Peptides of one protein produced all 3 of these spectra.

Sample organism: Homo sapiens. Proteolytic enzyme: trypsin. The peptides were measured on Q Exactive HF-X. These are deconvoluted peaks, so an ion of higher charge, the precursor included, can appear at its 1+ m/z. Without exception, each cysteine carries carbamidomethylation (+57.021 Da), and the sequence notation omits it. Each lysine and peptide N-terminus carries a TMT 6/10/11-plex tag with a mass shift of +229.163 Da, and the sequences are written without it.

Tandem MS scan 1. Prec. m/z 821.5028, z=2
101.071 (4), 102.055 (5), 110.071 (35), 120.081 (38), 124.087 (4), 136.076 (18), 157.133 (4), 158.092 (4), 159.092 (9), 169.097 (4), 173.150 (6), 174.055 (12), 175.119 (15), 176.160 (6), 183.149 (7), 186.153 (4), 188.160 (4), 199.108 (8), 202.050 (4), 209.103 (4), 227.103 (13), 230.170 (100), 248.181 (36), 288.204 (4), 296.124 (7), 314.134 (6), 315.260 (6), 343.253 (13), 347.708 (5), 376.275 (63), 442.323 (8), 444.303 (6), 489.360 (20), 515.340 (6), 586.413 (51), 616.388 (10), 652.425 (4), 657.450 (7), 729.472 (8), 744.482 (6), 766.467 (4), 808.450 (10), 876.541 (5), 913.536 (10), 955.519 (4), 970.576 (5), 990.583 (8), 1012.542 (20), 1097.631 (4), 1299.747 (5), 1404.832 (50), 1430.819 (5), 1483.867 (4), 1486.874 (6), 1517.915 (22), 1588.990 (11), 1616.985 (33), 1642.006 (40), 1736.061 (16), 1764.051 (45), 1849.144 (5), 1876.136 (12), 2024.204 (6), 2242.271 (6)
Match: LTATIFNYLK (prob. 0.99)
Matched peaks:
101.071 4 unknown
102.055 5 unknown
110.071 35 unknown
120.081 38 immonium F
124.087 4 unknown
136.076 18 immonium Y
157.133 4 unknown
158.092 4 unknown
159.092 9 unknown
169.097 4 unknown
173.150 6 unknown
174.055 12 unknown
175.119 15 unknown
176.160 6 unknown
183.149 7 unknown
186.153 4 unknown
188.160 4 unknown
199.108 8 unknown
202.050 4 unknown
209.103 4 unknown
227.103 13 unknown
230.170 100 cleaved tag
248.181 36 unknown
288.204 4 unknown
296.124 7 unknown
314.134 6 unknown
315.260 6 a1
343.253 13 b1
347.708 5 unknown
376.275 63 y1
442.323 8 unknown
444.303 6 b2
489.360 20 y2
515.340 6 b3
586.413 51 unknown
616.388 10 b4
652.425 4 y3
657.450 7 unknown
729.472 8 b5
744.482 6 unknown
766.467 4 y4
808.450 10 unknown
876.541 5 b6
913.536 10 y5
955.519 4 unknown
970.576 5 unknown
990.583 8 b7
1012.542 20 unknown
1097.631 4 unknown
1299.747 5 y9
1404.832 50 unknown
1430.819 5 unknown
1483.867 4 unknown
1486.874 6 unknown
1517.915 22 unknown
1588.990 11 unknown
1616.985 33 unknown
1642.006 40 parent
1736.061 16 unknown
1764.051 45 unknown
1849.144 5 unknown
1876.136 12 unknown
2024.204 6 unknown
2242.271 6 unknown

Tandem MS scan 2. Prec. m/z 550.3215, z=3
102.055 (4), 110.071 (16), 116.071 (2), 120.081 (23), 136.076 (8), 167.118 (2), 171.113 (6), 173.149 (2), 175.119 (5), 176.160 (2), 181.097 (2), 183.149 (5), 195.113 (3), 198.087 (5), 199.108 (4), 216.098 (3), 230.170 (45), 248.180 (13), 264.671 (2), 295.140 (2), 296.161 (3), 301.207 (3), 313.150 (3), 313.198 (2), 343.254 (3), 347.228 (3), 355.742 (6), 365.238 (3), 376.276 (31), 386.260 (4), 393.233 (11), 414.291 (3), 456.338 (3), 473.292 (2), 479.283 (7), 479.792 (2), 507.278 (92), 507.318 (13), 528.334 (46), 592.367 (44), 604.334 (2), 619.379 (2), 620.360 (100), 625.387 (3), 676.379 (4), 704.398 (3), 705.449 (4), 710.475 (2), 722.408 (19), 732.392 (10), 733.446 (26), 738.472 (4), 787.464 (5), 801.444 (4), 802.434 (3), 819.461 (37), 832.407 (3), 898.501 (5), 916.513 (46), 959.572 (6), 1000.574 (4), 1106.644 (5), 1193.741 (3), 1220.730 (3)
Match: YNILPPTNMK (prob. 0.99)
Matched peaks:
102.055 4 unknown
110.071 16 unknown
116.071 2 unknown
120.081 23 unknown
136.076 8 immonium Y
167.118 2 internal PP-CO
171.113 6 internal PT-CO
173.149 2 unknown
175.119 5 unknown
176.160 2 unknown
181.097 2 internal PT-H2O
183.149 5 unknown
195.113 3 internal PP
198.087 5 internal TN-H2O
199.108 4 internal PT
216.098 3 internal TN
230.170 45 cleaved tag
248.180 13 unknown
264.671 2 unknown
295.140 2 internal PTN-H2O
296.161 3 internal PPT
301.207 3 unknown
313.150 3 internal PTN
313.198 2 unknown
343.254 3 unknown
347.228 3 unknown
355.742 6 unknown
365.238 3 a1
376.276 31 y1
386.260 4 unknown
393.233 11 b1
414.291 3 unknown
456.338 3 unknown
473.292 2 unknown
479.283 7 a2
479.792 2 unknown
507.278 92 b2
507.318 13 y2
528.334 46 unknown
592.367 44 a3
604.334 2 y3-NH3
619.379 2 unknown
620.360 100 b3
625.387 3 unknown
676.379 4 unknown
704.398 3 y4-H2O
705.449 4 a4
710.475 2 unknown
722.408 19 y4
732.392 10 unknown
733.446 26 b4
738.472 4 unknown
787.464 5 unknown
801.444 4 y5-H2O
802.434 3 y5-NH3
819.461 37 y5
832.407 3 unknown
898.501 5 y6-H2O
916.513 46 y6
959.572 6 unknown
1000.574 4 unknown
1106.644 5 unknown
1193.741 3 unknown
1220.730 3 unknown

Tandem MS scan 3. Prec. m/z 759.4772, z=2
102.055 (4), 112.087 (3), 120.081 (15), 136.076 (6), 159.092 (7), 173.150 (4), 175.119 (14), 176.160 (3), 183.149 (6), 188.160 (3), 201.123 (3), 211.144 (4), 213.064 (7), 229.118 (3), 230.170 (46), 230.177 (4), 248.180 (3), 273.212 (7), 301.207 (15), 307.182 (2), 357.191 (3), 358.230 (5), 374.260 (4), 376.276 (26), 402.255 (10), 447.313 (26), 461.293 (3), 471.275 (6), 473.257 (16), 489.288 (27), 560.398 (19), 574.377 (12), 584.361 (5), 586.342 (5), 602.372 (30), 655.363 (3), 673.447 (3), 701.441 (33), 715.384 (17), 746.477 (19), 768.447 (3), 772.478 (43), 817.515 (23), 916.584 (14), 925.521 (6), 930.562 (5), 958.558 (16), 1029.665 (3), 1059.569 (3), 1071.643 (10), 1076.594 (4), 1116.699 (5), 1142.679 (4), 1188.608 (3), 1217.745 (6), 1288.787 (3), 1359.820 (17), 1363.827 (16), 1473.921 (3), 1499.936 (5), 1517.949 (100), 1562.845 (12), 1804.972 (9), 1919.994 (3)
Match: ATSIVAWLAK (prob. 0.99)
Matched peaks:
102.055 4 unknown
112.087 3 unknown
120.081 15 unknown
136.076 6 unknown
159.092 7 immonium W
173.150 4 unknown
175.119 14 unknown
176.160 3 unknown
183.149 6 unknown
188.160 3 unknown
201.123 3 internal SI
211.144 4 unknown
213.064 7 unknown
229.118 3 unknown
230.170 46 cleaved tag
230.177 4 unknown
248.180 3 unknown
273.212 7 a1
301.207 15 b1
307.182 2 unknown
357.191 3 internal VAW
358.230 5 unknown
374.260 4 a2
376.276 26 y1
402.255 10 b2
447.313 26 y2
461.293 3 a3
471.275 6 b3-H2O
473.257 16 unknown
489.288 27 b3
560.398 19 y3
574.377 12 a4
584.361 5 b4-H2O
586.342 5 unknown
602.372 30 b4
655.363 3 unknown
673.447 3 a5
701.441 33 b5
715.384 17 unknown
746.477 19 y4
768.447 3 unknown
772.478 43 b6
817.515 23 y5
916.584 14 y6
925.521 6 unknown
930.562 5 a7
958.558 16 b7
1029.665 3 y7
1059.569 3 unknown
1071.643 10 b8
1076.594 4 unknown
1116.699 5 y8
1142.679 4 b9
1188.608 3 unknown
1217.745 6 y9
1288.787 3 unknown
1359.820 17 unknown
1363.827 16 unknown
1473.921 3 unknown
1499.936 5 unknown
1517.949 100 parent
1562.845 12 unknown
1804.972 9 unknown
1919.994 3 unknown

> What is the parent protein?
Alpha-2-macroglobulin-like protein 1 (A2ML1, A8K2U0).

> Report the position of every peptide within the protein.
LTATIFNYLK (808-817), ATSIVAWLAK (1218-1227), YNILPPTNMK (1316-1325).

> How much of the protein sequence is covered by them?
30 of 1454 residues covered (2%).